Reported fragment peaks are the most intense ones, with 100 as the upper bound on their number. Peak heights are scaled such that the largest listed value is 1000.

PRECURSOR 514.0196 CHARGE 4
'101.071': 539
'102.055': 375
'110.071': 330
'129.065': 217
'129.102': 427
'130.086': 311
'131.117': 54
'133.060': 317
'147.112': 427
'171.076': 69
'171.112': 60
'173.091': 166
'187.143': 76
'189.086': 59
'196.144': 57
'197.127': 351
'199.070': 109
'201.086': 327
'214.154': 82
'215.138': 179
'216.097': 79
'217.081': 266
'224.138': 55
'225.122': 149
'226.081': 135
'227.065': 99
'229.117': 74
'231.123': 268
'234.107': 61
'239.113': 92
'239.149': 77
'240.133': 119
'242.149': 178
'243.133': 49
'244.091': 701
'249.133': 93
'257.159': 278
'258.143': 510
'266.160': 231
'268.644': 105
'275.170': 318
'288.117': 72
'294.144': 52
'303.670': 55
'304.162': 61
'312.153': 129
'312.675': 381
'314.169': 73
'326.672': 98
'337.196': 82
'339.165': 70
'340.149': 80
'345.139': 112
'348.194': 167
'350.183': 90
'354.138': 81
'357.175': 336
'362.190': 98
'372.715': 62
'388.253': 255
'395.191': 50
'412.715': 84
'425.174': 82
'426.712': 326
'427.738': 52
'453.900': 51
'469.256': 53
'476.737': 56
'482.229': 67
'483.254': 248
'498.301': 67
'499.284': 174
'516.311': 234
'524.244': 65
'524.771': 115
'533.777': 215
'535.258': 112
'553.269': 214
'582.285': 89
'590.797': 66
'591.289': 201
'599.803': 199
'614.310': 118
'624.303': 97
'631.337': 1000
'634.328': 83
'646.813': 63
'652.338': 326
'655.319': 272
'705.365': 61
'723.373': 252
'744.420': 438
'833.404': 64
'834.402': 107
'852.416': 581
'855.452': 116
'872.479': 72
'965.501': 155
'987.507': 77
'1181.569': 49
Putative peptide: KHTDAVAELTDQLDQIQK [0.99]
Molecular formula: C87H145N25O32
Calculated mass: 2052.0487 Da
Mass error: +0.3 ppm
Bond coverage: 15 of 17
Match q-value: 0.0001
Observed mass: 2052.049 Da
Stretches of unproven order: K1-H2, T3-D4
Matched peaks: [(147.112, "y(1)+"), (275.170, "y(2)+"), (388.253, "y(3)+"), (516.311, "y(4)+"), (631.337, "y(5)+"), (744.420, "y(6)+"), (372.715, "y(6)++"), (872.479, "y(7)+"), (987.507, "y(8)+"), (266.160, "b(2)+"), (482.229, "b(4)+"), (553.269, "b(5)+"), (652.338, "b(6)+"), (326.672, "b(6)++"), (723.373, "b(7)+"), (362.190, "b(7)++"), (852.416, "b(8)+"), (426.712, "b(8)++"), (965.501, "b(9)+"), (483.254, "b(9)++"), (533.777, "b(10)++"), (1181.569, "b(11)+"), (591.289, "b(11)++"), (655.319, "b(12)++"), (833.404, "b(15)++"), (129.102, "y(1)-H2O+"), (130.086, "y(1)-NH3+"), (257.159, "y(2)-H2O+"), (258.143, "y(2)-NH3+"), (498.301, "y(4)-H2O+"), (499.284, "y(4)-NH3+"), (614.310, "y(5)-NH3+"), (855.452, "y(7)-NH3+"), (427.738, "y(7)-H2O++"), (249.133, "b(2)-NH3+"), (350.183, "b(3)-NH3+"), (535.258, "b(5)-H2O+"), (634.328, "b(6)-H2O+"), (705.365, "b(7)-H2O+"), (834.402, "b(8)-H2O+"), (524.771, "b(10)-H2O++"), (582.285, "b(11)-H2O++"), (171.112, "int. AV"), (173.091, "int. AE-CO"), (187.143, "int. LT-CO"), (189.086, "int. TD-CO"), (197.127, "int. LT-H2O"), (199.070, "int. TD-H2O"), (201.086, "int. AE"), (214.154, "int. QL-CO"), (215.138, "int. LT"), (216.097, "int. DQ-CO"), (217.081, "int. TD"), (225.122, "int. EL-H2O"), (229.117, "int. LD"), (239.113, "int. HT"), (242.149, "int. QL"), (243.133, "int. EL"), (244.091, "int. DQ"), (288.117, "int. TDA"), (314.169, "int. AEL"), (345.139, "int. TDQ"), (354.138, "int. HTD"), (357.175, "int. DQL"), (425.174, "int. HTDA"), (101.071, "imm. Q"), (102.055, "imm. E"), (110.071, "imm. H")]

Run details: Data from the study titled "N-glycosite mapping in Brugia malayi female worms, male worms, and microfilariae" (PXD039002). This one is from Brugia malayi. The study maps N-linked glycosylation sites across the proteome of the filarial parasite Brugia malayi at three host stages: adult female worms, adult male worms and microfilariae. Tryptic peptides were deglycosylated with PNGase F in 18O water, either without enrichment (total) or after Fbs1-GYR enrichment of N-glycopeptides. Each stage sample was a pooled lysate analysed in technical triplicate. Worm lysis in SDS/DTT, FASP trypsin digestion, optional Fbs1-GYR N-glycopeptide enrichment, PNGase F deglycosylation in 18O water; nanoLC C18 (Aurora 25 cm) 180 min gradient, Q Exactive, top-10 stepped-energy HCD, technical triplicates. The digestion used trypsin. Instrument: Q Exactive.